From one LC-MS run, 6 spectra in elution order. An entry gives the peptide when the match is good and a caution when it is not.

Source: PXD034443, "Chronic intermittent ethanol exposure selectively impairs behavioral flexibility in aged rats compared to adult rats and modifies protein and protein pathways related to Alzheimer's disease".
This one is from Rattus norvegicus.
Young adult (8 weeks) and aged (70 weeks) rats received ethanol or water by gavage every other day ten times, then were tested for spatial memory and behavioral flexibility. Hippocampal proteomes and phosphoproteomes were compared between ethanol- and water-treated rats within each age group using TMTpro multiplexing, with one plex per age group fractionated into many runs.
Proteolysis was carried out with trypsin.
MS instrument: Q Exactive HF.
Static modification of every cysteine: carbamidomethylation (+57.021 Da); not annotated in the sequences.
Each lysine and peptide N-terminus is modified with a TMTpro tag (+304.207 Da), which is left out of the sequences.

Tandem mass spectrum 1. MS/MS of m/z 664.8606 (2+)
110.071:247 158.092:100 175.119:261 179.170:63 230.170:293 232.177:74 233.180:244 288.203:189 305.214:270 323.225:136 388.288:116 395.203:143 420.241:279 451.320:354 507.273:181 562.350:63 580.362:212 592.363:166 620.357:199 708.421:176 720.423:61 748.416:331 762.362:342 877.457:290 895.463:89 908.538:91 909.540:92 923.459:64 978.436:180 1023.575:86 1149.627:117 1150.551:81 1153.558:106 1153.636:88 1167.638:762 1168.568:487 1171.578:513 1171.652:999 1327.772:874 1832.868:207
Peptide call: TVSVNEGYR
Confidence: 0.90
Molecular formula: C51[13C]7H94N14[15N]2O19
Error: +0.7 ppm
Stretches of unproven order: V2-S3, V4-E6, G7-Y8
Peak identities: y1 (175.119); y3 (395.203); y8 (923.459); b3 (592.363); y1-17 (158.092); intact tag (305.214)

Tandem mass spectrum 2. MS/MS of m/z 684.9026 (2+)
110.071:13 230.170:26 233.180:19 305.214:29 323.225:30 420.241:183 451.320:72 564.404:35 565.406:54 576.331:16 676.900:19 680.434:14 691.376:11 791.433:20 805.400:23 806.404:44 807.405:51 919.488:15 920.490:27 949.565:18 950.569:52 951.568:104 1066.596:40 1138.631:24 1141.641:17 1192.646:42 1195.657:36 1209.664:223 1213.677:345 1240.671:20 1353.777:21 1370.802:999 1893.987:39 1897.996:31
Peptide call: DGVNDIK
Confidence: 0.85
Other contenders: DNSPSLK (prob. 0.05)
Molecular formula: C47[13C]14H103N11[15N]4O19
Error: +0.1 ppm
Stretches of unproven order: G2-V3, N4-D5
Peak identities (first sequence): y1 (451.320); y2 (564.404); y6 (949.565); b1 (420.241); b3 (576.331); b5 (805.400); intact tag (305.214)

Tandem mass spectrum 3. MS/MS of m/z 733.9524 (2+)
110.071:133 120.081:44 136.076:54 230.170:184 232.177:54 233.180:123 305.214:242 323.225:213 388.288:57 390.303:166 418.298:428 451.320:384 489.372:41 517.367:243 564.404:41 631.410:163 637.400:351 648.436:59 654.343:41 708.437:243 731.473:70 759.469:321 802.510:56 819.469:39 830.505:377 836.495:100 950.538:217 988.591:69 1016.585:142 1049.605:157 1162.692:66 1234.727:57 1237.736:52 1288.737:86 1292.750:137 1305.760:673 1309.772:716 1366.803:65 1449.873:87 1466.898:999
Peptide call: LVNQAWK
Confidence: 0.99
Molecular formula: C56[13C]14H113N13[15N]4O16
Error: +0.0 ppm
Stretches of unproven order: none
Peak identities: y1 (451.320); y2 (637.400); y3 (708.437); y4 (836.495); y5 (950.538); y6 (1049.605); b1 (418.298); b2 (517.367); b3 (631.410); b4 (759.469); b5 (830.505); b6 (1016.585); y4-17 (819.469); a1 (390.303); a2 (489.372); a4 (731.473); a5 (802.510); a6 (988.591); prec (1466.898); intact tag (305.214)

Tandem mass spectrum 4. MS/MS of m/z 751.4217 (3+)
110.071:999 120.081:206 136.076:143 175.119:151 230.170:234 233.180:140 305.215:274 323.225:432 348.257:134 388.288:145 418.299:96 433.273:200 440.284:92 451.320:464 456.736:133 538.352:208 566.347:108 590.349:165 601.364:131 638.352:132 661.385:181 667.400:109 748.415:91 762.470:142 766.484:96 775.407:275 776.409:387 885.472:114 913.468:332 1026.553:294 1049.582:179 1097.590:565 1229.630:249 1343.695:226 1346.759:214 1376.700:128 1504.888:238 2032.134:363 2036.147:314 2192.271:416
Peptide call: GEFHHIAMFLVQSK
Confidence: 0.90
Molecular formula: C92[13C]14H164N22[15N]4O25S
Error: -0.0 ppm
Stretches of unproven order: G1-F3, I6-Q12
Peak identities: y1 (451.320); y2 (538.352); b3 (638.352); b4 (775.407); b5^2+ (456.736); immonium H (110.071); immonium F (120.081); intact tag (305.215)

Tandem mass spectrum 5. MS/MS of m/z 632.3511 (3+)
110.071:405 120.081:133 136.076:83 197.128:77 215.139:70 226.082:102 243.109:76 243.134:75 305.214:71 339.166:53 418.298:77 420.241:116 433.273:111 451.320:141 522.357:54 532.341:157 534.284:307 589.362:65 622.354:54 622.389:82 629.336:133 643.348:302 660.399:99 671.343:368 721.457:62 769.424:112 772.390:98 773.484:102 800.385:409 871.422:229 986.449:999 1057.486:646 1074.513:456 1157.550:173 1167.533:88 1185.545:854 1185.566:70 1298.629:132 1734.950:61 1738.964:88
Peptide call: MSVFIVGIDPTGAAGR
Confidence: 0.60
Peak identities: y7 (629.336); b3 (622.354); b4 (769.424); immonium F (120.081); intact tag (305.214)

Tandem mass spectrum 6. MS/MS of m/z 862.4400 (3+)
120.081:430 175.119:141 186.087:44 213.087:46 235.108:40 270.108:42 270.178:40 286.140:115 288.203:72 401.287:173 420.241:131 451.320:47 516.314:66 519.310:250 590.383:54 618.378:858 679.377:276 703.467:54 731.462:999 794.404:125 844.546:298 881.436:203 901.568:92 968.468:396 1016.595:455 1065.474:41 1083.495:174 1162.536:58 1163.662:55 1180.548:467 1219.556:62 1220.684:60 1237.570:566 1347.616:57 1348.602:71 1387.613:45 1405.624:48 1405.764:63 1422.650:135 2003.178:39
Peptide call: DVVILGDFGQGPDSSDYDILR
Confidence: 0.99
Molecular formula: C108[13C]7H178N26[15N]2O39
Error: +0.0 ppm
Stretches of unproven order: none
Peak identities: y1 (175.119); y2 (288.203); y3 (401.287); y4 (516.314); y5 (679.377); y6 (794.404); y7 (881.436); y8 (968.468); y9 (1083.495); y10 (1180.548); y11 (1237.570); y13 (1422.650); b1 (420.241); b2 (519.310); b3 (618.378); b4 (731.462); b5 (844.546); b6 (901.568); b7 (1016.595); b8 (1163.662); b9 (1220.684); b11 (1405.764); y10-18 (1162.536); y11-18 (1219.556); y12-18 (1347.616); y12-17 (1348.602); y13-17 (1405.624); a3 (590.383); a4 (703.467); int. GQ (186.087); int. PD (213.087); int. GPD (270.108); int. LGD (286.140); immonium F (120.081)